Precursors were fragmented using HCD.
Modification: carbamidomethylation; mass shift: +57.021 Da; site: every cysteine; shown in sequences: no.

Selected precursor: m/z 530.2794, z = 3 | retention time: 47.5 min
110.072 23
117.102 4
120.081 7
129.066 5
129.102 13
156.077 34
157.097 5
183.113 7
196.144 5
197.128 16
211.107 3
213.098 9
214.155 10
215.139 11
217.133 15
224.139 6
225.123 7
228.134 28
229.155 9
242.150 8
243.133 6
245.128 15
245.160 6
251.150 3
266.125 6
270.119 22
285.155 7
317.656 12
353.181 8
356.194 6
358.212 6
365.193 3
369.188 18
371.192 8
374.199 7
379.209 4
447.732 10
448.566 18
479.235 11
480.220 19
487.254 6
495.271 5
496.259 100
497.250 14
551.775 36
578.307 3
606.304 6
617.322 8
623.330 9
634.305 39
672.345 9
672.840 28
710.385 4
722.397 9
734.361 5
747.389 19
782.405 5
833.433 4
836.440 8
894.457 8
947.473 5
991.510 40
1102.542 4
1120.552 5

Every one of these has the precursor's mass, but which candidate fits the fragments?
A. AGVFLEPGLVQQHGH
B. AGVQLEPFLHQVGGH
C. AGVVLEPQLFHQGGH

B (AGVQLEPFLHQVGGH). How many b and y ions does each candidate match? 6 for A, 18 for B and 5 for C.

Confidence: 0.99
Matched peaks:
* 496.259 = y9++
* 991.510 = y9
* 634.305 = y6
* 551.775 = y10-H2O++
* 156.077 = y1
* 672.840 = y12-NH3++
* 228.134 = b3
* 110.072 = H immonium
* 270.119 = y3
* 747.389 = y7
* 480.220 = y5-NH3
* 369.188 = y4
* 245.128 = int PF
* 217.133 = int PF-CO
* 497.250 = y5
* 129.102 = int GV-CO
* 317.656 = y6++
* 215.139 = int LE-CO
* 214.155 = int QL-CO
* 447.732 = y8++
* 623.330 = int PFLHQ
* 722.397 = int PFLHQV
* 213.098 = y2
* 672.345 = y12-H2O++
* 353.181 = int QLE-H2O
* 242.150 = int QL
* 371.192 = int QLE
* 894.457 = y8
* 617.322 = y11++
* 285.155 = int GVQ
* 374.199 = y7++
* 120.081 = F immonium
* 225.123 = int LE-H2O
* 356.194 = b4
* 487.254 = int LEPF
* 358.212 = int PFL
* 243.133 = int LE
* 266.125 = int HQ
* 157.097 = int GV
* 129.066 = b2
* 495.271 = int PFLH
* 1120.552 = y10
* 379.209 = int LHQ
* 1102.542 = y10-H2O
* 365.193 = int HQV
* 251.150 = int LH